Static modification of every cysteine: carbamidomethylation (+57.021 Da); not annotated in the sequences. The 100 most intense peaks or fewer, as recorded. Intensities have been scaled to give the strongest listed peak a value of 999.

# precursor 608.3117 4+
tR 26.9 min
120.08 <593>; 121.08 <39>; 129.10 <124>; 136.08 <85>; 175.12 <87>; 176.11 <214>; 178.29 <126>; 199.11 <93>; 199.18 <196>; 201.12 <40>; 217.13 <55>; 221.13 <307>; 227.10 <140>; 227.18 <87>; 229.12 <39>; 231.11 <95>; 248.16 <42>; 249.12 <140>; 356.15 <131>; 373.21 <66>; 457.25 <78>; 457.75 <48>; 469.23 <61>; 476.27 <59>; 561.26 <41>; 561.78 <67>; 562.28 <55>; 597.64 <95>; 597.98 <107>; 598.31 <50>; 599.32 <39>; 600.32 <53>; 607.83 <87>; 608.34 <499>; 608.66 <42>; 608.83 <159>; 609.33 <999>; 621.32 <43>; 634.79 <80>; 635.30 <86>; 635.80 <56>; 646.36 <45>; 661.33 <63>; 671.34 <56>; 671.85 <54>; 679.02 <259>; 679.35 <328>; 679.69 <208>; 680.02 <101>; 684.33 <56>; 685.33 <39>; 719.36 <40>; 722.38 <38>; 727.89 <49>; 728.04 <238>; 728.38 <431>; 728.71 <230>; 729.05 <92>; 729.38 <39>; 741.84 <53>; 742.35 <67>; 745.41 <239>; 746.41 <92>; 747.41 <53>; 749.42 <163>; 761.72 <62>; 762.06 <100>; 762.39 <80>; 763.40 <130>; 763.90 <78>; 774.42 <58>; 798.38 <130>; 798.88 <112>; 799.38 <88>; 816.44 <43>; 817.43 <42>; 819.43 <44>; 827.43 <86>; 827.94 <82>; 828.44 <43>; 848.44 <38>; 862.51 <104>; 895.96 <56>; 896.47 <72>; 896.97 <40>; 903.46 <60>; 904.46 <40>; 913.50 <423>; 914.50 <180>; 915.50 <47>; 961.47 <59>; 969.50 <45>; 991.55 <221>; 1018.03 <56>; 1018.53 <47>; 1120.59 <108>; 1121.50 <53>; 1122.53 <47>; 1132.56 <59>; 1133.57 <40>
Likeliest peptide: FTFPFHQALSGFHPAPLCSIR, 0.99
Molecular formula: C115H164N30O27S | Intensity explained: 49% | Protein: Damage-control phosphatase ARMT1 (Armt1, A6H630) | Species: Mus musculus | Neutral mass: 2429.218 Da | Stretches of unproven order: S10-H13, P16-I20
Explained peaks: 175.12 (y1), 745.41 (y6), 373.21 (y6++), 816.44 (y7), 913.50 (y8), 457.25 (y8++), 671.34 (y12++), 727.89 (y13++), 763.40 (y14++), 827.43 (y15++), 895.96 (y16++), 597.64 (y16+++), 969.50 (y17++), 1018.03 (y18++), 679.02 (y18+++), 728.04 (y19+++), 761.72 (y20+++), 249.12 (b2), 728.38 (y6-NH3), 896.47 (y8-NH3), 719.36 (y13-NH3++), 231.11 (b2-H2O), 221.13 (a2), 201.12 (int LS), 120.08 (imm F), 121.08 (imm F M+1), 457.75 (y8++ M+1), 597.98 (y16+++ M+1), 598.31 (y16+++ M+2), 671.85 (y12++ M+1), 679.35 (y18+++ M+1), 679.69 (y18+++ M+2), 680.02 (y18+++ M+3), 729.38 (y6-NH3 M+1), 746.41 (y6 M+1), 747.41 (y6 M+2), 762.06 (y20+++ M+1), 762.39 (y20+++ M+2), 763.90 (y14++ M+1), 817.43 (y7 M+1), 827.94 (y15++ M+1), 828.44 (y15++ M+2), 914.50 (y8 M+1), 915.50 (y8 M+2), 1018.53 (y18++ M+1)

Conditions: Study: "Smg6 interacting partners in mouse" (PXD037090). Origin (species): Mus musculus. The protease used was trypsin. MS2 spectra: HCD, acquired on LTQ Orbitrap Elite.